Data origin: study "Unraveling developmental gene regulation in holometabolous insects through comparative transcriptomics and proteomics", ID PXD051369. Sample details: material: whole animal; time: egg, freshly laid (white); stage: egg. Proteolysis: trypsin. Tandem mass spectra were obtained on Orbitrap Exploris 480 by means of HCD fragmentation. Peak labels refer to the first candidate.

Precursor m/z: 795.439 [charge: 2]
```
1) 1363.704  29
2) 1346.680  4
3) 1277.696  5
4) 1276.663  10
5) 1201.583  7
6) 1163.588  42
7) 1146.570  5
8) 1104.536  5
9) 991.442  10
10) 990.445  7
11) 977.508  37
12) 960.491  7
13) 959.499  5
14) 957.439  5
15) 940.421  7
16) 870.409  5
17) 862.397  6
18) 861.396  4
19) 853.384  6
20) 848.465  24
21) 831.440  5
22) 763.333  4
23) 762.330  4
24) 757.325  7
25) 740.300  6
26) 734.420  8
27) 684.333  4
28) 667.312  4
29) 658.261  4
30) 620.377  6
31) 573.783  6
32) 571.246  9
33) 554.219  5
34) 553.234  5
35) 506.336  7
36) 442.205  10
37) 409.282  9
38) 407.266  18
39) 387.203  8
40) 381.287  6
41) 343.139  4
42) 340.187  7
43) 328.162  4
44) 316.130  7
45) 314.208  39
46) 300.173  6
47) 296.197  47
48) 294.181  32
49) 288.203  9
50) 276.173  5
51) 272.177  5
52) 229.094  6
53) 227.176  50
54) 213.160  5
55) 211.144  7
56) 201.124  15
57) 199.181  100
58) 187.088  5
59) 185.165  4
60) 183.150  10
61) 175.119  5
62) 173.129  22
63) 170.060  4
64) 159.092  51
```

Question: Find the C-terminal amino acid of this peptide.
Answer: Lysine [K].

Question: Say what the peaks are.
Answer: y2 +FK 294.181 | y3 +I 407.266 | y4 +V 506.336 | y5 +N 620.377 | y6 +N 734.420 | y7 +N 848.465 | y8 +E 977.508 | y9 +W 1163.588 | y10 +L 1276.663 | y11 +S 1363.704 | b2 +LI 227.176 | b3 +S 314.208 | y2-H2O 276.173 | y7-NH3 831.440 | y8-H2O 959.499 | y9-NH3 1146.570 | y9-NH3²⁺ 573.783 | y11-NH3 1346.680 | b3-H2O 296.197 | b4-H2O 409.282 | a2 199.181 | internal IS-CO 173.129 | internal VI-CO 185.165 | internal IS 201.124 | internal VI 213.160 | internal NN 229.094 | internal LW-CO 272.177 | internal LW 300.173 | internal WE 316.130 | internal NNV 328.162 | internal NNN 343.139 | internal SLW 387.203 | internal NNNV 442.205 | W immonium 159.092

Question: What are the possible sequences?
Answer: LISLWENNNVIFK
Estimated confidence: very high, 99%

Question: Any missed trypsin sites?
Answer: No, none.

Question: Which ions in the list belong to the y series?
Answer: y2, y3, y4, y5, y6, y7, y8, y9, y10 and y11.

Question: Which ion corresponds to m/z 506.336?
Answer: The ion observed at m/z 506.336 is y4. It represents the last 4 residues (VIFK), charge 1+.

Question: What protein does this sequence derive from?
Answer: 30K protein 14 (119628327, H9B447), residues 327 to 339; it is shared, with other genes numbering 5.